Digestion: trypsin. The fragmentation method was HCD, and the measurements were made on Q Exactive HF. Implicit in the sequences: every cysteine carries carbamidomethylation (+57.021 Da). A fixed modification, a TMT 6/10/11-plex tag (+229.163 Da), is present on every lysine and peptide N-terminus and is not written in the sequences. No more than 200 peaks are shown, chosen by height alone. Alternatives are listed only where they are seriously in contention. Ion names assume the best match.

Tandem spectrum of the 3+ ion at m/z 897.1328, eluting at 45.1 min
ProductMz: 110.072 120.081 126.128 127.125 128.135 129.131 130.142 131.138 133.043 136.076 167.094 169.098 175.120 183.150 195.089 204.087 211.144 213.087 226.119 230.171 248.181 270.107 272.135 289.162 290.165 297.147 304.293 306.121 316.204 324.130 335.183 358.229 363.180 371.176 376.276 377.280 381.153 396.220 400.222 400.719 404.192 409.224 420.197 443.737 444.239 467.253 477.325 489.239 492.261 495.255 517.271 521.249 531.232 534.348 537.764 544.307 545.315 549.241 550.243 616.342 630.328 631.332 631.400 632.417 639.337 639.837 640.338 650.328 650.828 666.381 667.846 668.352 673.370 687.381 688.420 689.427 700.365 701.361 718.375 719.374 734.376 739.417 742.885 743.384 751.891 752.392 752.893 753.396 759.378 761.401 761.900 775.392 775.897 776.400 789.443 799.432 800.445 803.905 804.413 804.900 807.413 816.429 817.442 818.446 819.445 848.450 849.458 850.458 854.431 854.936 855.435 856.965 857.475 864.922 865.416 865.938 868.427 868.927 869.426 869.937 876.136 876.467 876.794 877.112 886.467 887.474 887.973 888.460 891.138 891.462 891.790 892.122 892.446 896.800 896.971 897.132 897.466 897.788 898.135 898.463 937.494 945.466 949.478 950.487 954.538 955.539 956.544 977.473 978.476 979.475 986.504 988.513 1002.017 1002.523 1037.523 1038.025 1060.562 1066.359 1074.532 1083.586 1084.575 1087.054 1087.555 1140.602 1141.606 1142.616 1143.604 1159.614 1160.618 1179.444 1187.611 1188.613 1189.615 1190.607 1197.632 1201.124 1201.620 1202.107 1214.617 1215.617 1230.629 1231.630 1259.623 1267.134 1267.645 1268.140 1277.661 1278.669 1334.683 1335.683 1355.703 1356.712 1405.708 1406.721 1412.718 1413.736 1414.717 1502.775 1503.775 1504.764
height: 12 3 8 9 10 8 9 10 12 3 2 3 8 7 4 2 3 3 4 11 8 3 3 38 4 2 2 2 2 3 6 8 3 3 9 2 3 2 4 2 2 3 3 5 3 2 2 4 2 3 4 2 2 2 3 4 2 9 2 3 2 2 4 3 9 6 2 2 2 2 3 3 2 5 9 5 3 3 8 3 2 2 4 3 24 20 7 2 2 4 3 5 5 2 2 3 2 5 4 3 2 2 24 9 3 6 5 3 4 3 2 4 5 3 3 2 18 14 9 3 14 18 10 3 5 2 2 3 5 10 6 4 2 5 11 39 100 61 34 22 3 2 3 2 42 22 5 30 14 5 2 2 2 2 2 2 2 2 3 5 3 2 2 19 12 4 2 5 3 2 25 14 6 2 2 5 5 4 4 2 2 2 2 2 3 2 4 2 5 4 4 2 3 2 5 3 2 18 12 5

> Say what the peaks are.
175.120 is y1 +R, 289.162 is y2 +N, 404.192 is y3 +D, 517.271 is y4 +L, 616.342 is y5 +V, 687.381 is y6 +A, 954.538 is y9 +PGI, 1083.586 is y10 +E, 1140.602 is y11 +G, 1277.661 is y12 +H, 639.337 is y12++, 1334.683 is y13 +G, 667.846 is y13++, 1405.708 is y14 +A, 1502.775 is y15 +P, 751.891 is y15++, 856.965 is y17++ +PL, 986.504 is y19++ +VC, 358.229 is b1 +Q, 544.307 is b2 +W, 718.375 is b4 +SS, 817.442 is b5 +V, 977.473 is b6 +C, 1074.532 is b7 +P, 1187.611 is b8 +L, 1355.703 is b10 +PA, 1412.718 is b11 +G, 775.392 is b12++ +H, 803.905 is b13++ +G, 868.427 is b14++ +E, 945.466 is b16++ +PG, 1002.017 is b17++ +I, 1037.523 is b18++ +A, 1087.054 is b19++ +V, 1143.604 is b20++ +L, 1201.124 is b21++ +D, 272.135 is y2-NH3, 630.328 is y12-H2O++, 742.885 is y15-H2O++, 848.450 is y17-NH3++, 700.365 is b4-H2O, 799.432 is b5-H2O, 789.443 is a5, 949.478 is a6, 1159.614 is a8, 891.462 is precursor-NH3+++, 897.132 is precursor+++, 167.094 is internal GH-CO, 169.098 is internal PA, 183.150 is internal PL-CO, 195.089 is internal GH, 211.144 is internal PL, 226.119 is internal PAG, 306.121 is internal HGE-H2O, 324.130 is internal HGE, 363.180 is internal PAGH, 371.176 is internal CPL, 381.153 is internal GHGE, 420.197 is internal PAGHG, 549.241 is internal PAGHGE, 110.072 is immonium H, 133.043 is immonium C(cam), 230.171 is tag ion, 126.128 is reporter ion, 127.125 is reporter ion, 128.135 is reporter ion, 129.131 is reporter ion, 130.142 is reporter ion, 131.138 is reporter ion, 290.165 is y2 M+1, 545.315 is b2 M+1, 550.243 is internal PAGHGE M+1, 639.837 is y12++ M+1, 640.338 is y12++ M+2, 668.352 is y13++ M+1, 719.374 is b4 M+1, 743.384 is y15-H2O++ M+1, 752.392 is y15++ M+1, 752.893 is y15++ M+2, 753.396 is y15++ M+3, 775.897 is b12++ M+1, 776.400 is b12++ M+2, 804.413 is b13++ M+1, 818.446 is b5 M+1, 819.445 is b5 M+2, 868.927 is b14++ M+1, 869.426 is b14++ M+2, 891.790 is precursor-NH3+++ M+1, 892.122 is precursor-NH3+++ M+2, 897.466 is precursor+++ M+1, 950.487 is a6 M+1, 955.539 is y9 M+1, 956.544 is y9 M+2, 978.476 is b6 M+1, 979.475 is b6 M+2, 1002.523 is b17++ M+1, 1038.025 is b18++ M+1, 1087.555 is b19++ M+1, 1141.606 is y11 M+1, 1142.616 is y11 M+2, 1160.618 is a8 M+1, 1188.613 is b8 M+1, 1189.615 is b8 M+2, 1201.620 is b21++ M+1, 1278.669 is y12 M+1, 1335.683 is y13 M+1, 1356.712 is b10 M+1, 1406.721 is y14 M+1, 1503.775 is y15 M+1

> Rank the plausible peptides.
1. QWSSVCPLPAGHGEPGIAVLDNR, probability 99%

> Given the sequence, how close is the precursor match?
Computed m/z 897.1288, giving +4.5 ppm error.

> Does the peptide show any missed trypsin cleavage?
No missed cleavages.

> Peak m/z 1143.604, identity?
The ion observed at m/z 1143.604 is b20++. It represents the first 20 residues (QWSSVCPLPAGHGEPGIAVL), charge 2+.

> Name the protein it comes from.
Kelch-like protein 22 (Klhl22, D3ZZC3), residues 523 to 545.